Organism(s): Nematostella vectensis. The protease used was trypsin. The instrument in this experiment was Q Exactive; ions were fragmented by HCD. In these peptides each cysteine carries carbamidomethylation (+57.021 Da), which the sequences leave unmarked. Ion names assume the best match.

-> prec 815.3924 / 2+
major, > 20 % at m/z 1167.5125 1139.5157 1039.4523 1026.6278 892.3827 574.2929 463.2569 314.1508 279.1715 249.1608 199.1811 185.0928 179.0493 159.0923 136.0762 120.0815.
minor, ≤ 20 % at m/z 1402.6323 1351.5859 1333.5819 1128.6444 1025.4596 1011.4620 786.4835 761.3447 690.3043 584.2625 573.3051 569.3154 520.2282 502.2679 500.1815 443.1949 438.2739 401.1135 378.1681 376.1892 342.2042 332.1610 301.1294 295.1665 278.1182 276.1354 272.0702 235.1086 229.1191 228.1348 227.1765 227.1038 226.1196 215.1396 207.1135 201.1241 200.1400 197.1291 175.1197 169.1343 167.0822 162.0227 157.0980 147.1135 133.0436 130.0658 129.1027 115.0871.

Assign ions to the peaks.
120.08 = Imm-F | 133.04 = Imm-C(cam) | 279.17 = y_2 | 314.15 = int(PSF-H2O) | 332.16 = int(PSF) | 463.26 = y_4 | 520.23 = b_8++ | 573.31 = y_5-H2O | 574.29 = y_5-NH3 | 584.26 = b_9++ | 690.30 = b_5 | 761.34 = b_6 | 892.38 = b_7 | 1011.46 = a_8 | 1039.45 = b_8 | 1139.52 = a_9 | 1167.51 = b_9 | 1333.58 = b_11-H2O | 1351.59 = b_11

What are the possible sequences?
FRCPEAMFQPSFL - 0.99

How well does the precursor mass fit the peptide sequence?
Calc. m/z 815.3813, error +13.7 ppm.

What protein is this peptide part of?
Uncharacterized protein (NEMVEDRAFT_v1g188243, A7SCN8), residues 256 to 268; it is shared, with other genes numbering 4.

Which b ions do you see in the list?
b5, b6, b7, b8, b9 and b11.